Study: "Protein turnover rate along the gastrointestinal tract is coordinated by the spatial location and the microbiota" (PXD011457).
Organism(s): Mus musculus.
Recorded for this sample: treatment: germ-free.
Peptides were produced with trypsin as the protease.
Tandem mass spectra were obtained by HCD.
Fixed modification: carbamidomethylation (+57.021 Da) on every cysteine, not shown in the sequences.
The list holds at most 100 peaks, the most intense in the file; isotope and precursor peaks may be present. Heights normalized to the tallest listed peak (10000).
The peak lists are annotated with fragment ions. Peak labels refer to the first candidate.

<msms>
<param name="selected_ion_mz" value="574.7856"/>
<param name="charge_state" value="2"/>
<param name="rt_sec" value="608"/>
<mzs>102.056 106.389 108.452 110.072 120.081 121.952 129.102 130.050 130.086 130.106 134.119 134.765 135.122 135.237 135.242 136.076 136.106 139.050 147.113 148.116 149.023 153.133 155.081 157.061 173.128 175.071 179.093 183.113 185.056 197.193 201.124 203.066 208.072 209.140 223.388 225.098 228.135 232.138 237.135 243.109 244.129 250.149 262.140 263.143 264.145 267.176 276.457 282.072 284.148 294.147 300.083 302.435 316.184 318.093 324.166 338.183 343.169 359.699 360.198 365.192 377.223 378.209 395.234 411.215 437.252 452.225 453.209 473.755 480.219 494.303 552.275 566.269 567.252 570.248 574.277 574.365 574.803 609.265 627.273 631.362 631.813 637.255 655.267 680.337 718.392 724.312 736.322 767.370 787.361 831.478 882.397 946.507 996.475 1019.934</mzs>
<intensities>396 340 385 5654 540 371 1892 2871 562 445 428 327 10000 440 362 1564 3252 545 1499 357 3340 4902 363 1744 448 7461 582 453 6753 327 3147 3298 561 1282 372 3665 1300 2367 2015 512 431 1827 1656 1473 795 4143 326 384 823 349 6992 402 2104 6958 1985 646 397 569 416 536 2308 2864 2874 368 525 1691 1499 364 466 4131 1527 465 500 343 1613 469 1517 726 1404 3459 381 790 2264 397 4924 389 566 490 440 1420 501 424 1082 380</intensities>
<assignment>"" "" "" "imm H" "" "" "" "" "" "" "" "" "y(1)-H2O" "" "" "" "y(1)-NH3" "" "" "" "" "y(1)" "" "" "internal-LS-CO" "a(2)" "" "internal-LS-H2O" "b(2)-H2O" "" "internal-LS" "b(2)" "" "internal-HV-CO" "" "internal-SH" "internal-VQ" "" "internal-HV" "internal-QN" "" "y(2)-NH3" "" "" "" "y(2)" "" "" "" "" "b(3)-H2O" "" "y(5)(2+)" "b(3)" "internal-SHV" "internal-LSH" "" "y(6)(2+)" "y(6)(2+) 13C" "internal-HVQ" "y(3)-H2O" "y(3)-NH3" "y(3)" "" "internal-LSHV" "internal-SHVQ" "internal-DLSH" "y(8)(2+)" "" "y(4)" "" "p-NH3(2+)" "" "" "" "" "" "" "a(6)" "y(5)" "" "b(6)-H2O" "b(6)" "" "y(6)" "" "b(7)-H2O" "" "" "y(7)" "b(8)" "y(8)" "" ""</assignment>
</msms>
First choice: DSDLSHVQNK[Label:13C(6)]
Confidence in the match: 0.99
Elemental formula: C40[13C]6H75N15O19 | Calculated mass: 1147.5565 Da | Intensity explained: 73% | Cleavages seen: 8 of 9 | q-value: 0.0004 | Protein match: Heterogeneous nuclear ribonucleoprotein Q (Syncrip, Q7TMK9) | Organism: Mus musculus | Order not fixed by the main ion series: D1-S2